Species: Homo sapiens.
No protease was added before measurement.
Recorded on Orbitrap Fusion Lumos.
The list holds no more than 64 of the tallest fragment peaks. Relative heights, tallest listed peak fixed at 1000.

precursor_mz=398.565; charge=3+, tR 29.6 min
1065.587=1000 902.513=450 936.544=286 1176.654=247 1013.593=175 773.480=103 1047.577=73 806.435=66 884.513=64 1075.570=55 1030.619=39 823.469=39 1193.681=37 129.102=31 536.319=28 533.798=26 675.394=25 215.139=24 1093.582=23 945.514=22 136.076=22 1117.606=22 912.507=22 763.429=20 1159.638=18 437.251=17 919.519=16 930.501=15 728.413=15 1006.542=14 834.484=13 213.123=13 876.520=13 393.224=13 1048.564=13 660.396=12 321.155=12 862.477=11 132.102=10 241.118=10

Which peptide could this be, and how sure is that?
KEIMRVVRY [99%]

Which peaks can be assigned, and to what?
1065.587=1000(y8) 902.513=450(none) 936.544=286(y7) 1176.654=247(none) 1013.593=175(none) 773.480=103(none) 1047.577=73(y8-H2O) 806.435=66(y6-NH3) 884.513=64(none) 1075.570=55(none) 1030.619=39(none) 823.469=39(none) 1193.681=37(p) 129.102=31(none) 536.319=28(y4) 533.798=26(none) 675.394=25(y5-NH3) 215.139=24(none) 1093.582=23(none) 945.514=22(none) 136.076=22(Imm-Y) 1117.606=22(none) 912.507=22(none) 763.429=20(none) 1159.638=18(none) 437.251=17(y3) 919.519=16(y7-NH3) 930.501=15(none) 728.413=15(none) 1006.542=14(none) 834.484=13(none) 213.123=13(none) 876.520=13(none) 393.224=13(none) 1048.564=13(y8-NH3) 660.396=12(none) 321.155=12(y2-NH3) 862.477=11(none) 132.102=10(none) 241.118=10(b2-NH3)

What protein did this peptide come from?
Kinetochore-associated protein 1 (KNTC1, P50748), residues 859 to 867.

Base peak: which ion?
Assignment for m/z 1065.587: y8, i.e. the last 8 residues (EIMRVVRY), charge 1+.

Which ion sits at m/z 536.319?
The m/z 536.319 peak is y4, meaning the last 4 residues (VVRY), charge 1+.